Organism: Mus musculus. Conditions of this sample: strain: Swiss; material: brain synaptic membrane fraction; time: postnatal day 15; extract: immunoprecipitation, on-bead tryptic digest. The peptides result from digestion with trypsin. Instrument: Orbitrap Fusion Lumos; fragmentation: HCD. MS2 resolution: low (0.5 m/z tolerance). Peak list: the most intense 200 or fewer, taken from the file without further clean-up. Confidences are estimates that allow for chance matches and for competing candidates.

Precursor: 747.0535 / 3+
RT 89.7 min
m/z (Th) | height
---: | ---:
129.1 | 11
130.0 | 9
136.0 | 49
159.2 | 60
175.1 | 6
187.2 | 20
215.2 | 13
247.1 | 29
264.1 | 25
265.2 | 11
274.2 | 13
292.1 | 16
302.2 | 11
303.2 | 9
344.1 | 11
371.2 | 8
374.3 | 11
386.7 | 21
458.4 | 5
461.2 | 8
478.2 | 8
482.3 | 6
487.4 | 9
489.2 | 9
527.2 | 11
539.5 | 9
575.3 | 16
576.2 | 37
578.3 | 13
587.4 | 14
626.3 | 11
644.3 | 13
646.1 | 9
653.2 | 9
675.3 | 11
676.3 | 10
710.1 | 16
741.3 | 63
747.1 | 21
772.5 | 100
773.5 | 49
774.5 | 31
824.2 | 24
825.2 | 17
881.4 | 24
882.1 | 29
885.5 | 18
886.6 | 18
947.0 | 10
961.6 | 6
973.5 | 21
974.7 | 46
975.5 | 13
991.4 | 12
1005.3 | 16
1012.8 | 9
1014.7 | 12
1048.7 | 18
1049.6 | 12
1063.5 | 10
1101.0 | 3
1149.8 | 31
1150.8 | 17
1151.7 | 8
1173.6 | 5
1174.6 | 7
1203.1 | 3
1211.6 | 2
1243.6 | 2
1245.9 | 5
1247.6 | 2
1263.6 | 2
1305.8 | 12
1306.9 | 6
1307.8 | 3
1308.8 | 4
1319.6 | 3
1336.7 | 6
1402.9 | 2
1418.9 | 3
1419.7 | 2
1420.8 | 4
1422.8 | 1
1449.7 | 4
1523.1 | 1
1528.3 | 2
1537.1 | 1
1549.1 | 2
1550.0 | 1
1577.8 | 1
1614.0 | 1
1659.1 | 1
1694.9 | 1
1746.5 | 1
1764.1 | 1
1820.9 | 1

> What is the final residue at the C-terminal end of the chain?
K, lysine.

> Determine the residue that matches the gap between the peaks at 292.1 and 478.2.
The gap is 186.1, which matches tryptophan (W), residue mass 186.1.

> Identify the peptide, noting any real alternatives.
1. QYWDVELGVTYIPWDKVK 0.99

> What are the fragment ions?
772.5: y6; 741.3: parent-H2O 3+; 159.2: immonium W; 773.5: y6 13C; 136.0: immonium Y; 974.7: y16 2+; 576.2: b4-NH3; 1149.8: y9; 264.1: a2; 881.4: y15 2+; 824.2: y14 2+; 386.7: y6 2+; 973.5: b8-H2O; 885.5: y7; 1048.7: y8; 1150.8: y9 13C; 710.1: y12 2+; 292.1: b2; 575.3: b4-H2O or y9 2+; 587.4: b10-H2O 2+; 274.2: b2-H2O; 991.4: b8; 1049.6: y8 13C; 1305.8: y11; 129.1: y1-H2O; 374.3: y3; 675.3: y5; 653.2: y11 2+; 489.2: y4; 478.2: b3; 461.2: b3-NH3; 1174.6: b10-NH3; 1336.7: b11-H2O; 1306.9: y11 13C; 1173.6: b10-H2O; 1449.7: b12-H2O; 1418.9: y12